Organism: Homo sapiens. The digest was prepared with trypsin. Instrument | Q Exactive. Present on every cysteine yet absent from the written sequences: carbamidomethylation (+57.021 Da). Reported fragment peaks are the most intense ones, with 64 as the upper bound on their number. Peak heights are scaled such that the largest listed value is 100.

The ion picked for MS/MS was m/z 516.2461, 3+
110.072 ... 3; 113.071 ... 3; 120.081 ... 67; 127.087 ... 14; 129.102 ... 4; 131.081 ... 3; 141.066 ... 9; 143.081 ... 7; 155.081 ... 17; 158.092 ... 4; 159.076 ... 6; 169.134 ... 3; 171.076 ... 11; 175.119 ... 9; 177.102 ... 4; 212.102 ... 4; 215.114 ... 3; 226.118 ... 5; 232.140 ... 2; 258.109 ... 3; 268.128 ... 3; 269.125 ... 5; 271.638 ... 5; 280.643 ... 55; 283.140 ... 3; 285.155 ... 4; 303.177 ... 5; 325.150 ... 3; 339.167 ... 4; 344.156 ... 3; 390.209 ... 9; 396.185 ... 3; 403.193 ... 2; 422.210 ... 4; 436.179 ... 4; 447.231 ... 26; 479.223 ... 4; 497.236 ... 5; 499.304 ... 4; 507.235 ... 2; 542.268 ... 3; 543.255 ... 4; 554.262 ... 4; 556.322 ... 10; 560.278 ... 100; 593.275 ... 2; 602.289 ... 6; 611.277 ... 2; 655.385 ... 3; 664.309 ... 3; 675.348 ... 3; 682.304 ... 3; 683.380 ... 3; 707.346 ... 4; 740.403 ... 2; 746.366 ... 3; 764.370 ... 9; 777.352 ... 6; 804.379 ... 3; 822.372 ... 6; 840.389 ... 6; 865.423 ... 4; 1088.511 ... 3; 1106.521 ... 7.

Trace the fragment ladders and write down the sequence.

For precursor m/z 516.2461 and charge 3+: neutral mass 1545.716 Da.

y fragments, read from the C-terminus, starting with one water and one proton (19.018):
y1 175.119: +156.101 = R
y2 232.140: +57.021 = G
y3 303.177: +71.037 = A
y4 390.209: +87.032 = S
y5 447.231: +57.022 = G
y6 560.278: +113.047 = P(+15.99)
y7 707.346: +147.068 = F
y8 764.370: +57.024 = G
y9 865.423: +101.053 = T
y 1106.521: +241.098 = an unresolved gap
End of the y ladder to MH+: 440.20 = an unresolved gap

From the N-terminus, the b series, with one proton (1.007) as its origin:
b2 159.076: +158.069 = possibly A + S, or G + T (order not shown)
b4 344.156: +185.080 = possibly A + N, or G + Q (order not shown)
b 554.262: +210.106 = an unresolved gap
b 611.277: +57.015 = G
b 840.389: +229.112 = possibly Q + T (order not shown)

Across the two ladders, b 344.156 to the complement of y 1106.521: 97.05 = P
Across the two ladders, b 554.262 to the complement of y 1106.521: 113.05 = P(+15.99)
Across the two ladders, b 611.277 to the complement of y 865.423: 71.03 = A

Combined: <gap 158.069><gap 185.080>PP(+15.99)GATGFP(+15.99)GSAGR. These steps give only the mass of each gap.

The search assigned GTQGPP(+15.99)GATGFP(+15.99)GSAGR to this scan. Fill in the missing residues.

158.069 Da is GT, whose residues add up to 158.069.
185.080 Da is QG, whose residues add up to 185.080.
Its calculated mass is 1545.717 Da, and the precursor gives 1545.716.

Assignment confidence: 90%
Fragment annotation: imm F = 120.081, internal GP-CO = 127.087, a2+ = 131.081, b2-H2O+ = 141.066, internal P(+15.99)G-CO = 143.081, internal GP = 155.081, y1-NH3+ = 158.092, b2+ = 159.076, internal P(+15.99)G = 171.076, y1+ = 175.119, y2-NH3+ = 215.114, y2+ = 232.140, internal P(+15.99)GS = 258.109, internal GPP(+15.99) = 268.128, b3-H2O+ = 269.125, y6-H2O++ = 271.638, y6++ = 280.643, internal QGP = 283.140, y3+ = 303.177, internal GPP(+15.99)G = 325.150, internal PP(+15.99)GA = 339.167, b4+ = 344.156, y4+ = 390.209, internal QGPP(+15.99) = 396.185, y5+ = 447.231, y11++ = 497.236, y6-H2O+ = 542.268, y6-NH3+ = 543.255, b6+ = 554.262, y6+ = 560.278, y13++ = 602.289, b7+ = 611.277, b8-H2O+ = 664.309, y7+ = 707.346, y8+ = 764.370, b10-H2O+ = 822.372, b10+ = 840.389, y9+ = 865.423, y12-H2O+ = 1088.511, y12+ = 1106.521